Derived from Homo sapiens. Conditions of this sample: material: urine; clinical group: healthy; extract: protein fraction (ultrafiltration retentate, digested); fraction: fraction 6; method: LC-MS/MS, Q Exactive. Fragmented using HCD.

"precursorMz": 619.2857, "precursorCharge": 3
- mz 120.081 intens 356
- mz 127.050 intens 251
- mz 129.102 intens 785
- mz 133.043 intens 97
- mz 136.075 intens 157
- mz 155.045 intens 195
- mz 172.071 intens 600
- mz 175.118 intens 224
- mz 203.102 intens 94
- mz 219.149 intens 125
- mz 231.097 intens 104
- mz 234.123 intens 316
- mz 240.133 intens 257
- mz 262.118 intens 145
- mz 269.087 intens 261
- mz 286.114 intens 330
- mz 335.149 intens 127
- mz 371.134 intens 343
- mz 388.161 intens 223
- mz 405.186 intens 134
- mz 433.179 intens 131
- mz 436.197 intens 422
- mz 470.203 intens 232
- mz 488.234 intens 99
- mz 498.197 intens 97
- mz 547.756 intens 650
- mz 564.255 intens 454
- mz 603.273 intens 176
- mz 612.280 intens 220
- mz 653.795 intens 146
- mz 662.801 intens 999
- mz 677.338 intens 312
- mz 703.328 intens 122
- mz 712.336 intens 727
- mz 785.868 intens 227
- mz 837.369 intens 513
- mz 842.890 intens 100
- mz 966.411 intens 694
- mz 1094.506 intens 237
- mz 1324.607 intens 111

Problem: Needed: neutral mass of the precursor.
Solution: 1854.835 Da; that is (m/z − 1.00728) times 3.

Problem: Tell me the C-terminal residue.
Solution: Arginine, i.e. R.

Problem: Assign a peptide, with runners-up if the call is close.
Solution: GNNFVTEKEC[+57.0215]LQTC[+57.0215]R
Confidence: firm
Close rivals: none found

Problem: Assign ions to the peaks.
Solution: y1 175.12, y2 335.15, y3 436.20, y4 564.26, y5 677.34, y6 837.37, y7 966.41, y8 1094.51, y8^2 547.76, y9^2 612.28, y10^2 662.80, y11^2 712.34, y12^2 785.87, y13^2 842.89, b2 172.07, b3 286.11, b4 433.18, y9-H2O^2 603.27, y10-H2O^2 653.80, y11-H2O^2 703.33, b2-NH3 155.05, b3-NH3 269.09, a4 405.19, int(TE-CO) 203.10, int(TE) 231.10, int(NF-CO) 234.12, int(NF) 262.12, int(TEKE) 488.23, imm F 120.08, imm C(cam) 133.04

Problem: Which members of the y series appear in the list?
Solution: y1, y2, y3, y4, y5, y6, y7, y8, y9, y10, y11, y12 and y13.